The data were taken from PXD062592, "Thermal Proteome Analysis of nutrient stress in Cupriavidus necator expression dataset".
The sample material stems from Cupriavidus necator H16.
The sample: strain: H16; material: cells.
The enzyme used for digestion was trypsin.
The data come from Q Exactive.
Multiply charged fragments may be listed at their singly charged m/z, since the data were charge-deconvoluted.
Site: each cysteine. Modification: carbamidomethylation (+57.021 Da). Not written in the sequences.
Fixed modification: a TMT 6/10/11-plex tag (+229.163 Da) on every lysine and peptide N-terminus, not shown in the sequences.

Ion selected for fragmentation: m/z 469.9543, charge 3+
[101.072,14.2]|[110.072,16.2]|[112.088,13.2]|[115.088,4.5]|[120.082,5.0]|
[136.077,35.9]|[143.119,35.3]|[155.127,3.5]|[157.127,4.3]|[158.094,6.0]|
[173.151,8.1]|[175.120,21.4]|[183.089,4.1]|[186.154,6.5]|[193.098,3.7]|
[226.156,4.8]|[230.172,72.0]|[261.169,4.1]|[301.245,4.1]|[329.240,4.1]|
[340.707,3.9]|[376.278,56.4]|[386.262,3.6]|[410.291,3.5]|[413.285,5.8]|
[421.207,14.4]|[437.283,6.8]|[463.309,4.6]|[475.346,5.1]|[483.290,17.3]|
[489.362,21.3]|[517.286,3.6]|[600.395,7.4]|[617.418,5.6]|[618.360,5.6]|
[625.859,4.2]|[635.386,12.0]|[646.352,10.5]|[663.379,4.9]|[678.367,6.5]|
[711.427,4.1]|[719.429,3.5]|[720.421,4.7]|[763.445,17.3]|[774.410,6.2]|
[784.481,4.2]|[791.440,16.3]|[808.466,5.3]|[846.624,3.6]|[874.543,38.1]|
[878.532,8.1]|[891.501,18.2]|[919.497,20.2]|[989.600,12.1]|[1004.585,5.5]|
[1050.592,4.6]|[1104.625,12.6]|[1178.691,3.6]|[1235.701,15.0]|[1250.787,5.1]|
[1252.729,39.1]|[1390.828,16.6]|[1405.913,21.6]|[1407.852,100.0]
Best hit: RGGYQQLK (secure, 99%)
Organism: Cupriavidus necator
Ions assigned:
m/z 1407.85: precursor
m/z 230.17: tag ion
m/z 376.28: y1
m/z 136.08: immonium Y
m/z 489.36: y2
m/z 919.50: b6
m/z 891.50: a6
m/z 483.29: y6²⁺
m/z 763.45: a5
m/z 791.44: b5
m/z 101.07: immonium Q
m/z 112.09: immonium R-NH3
m/z 635.39: a4
m/z 646.35: b4-NH3
m/z 600.40: y3-NH3
m/z 774.41: b5-NH3
m/z 617.42: y3
m/z 663.38: b4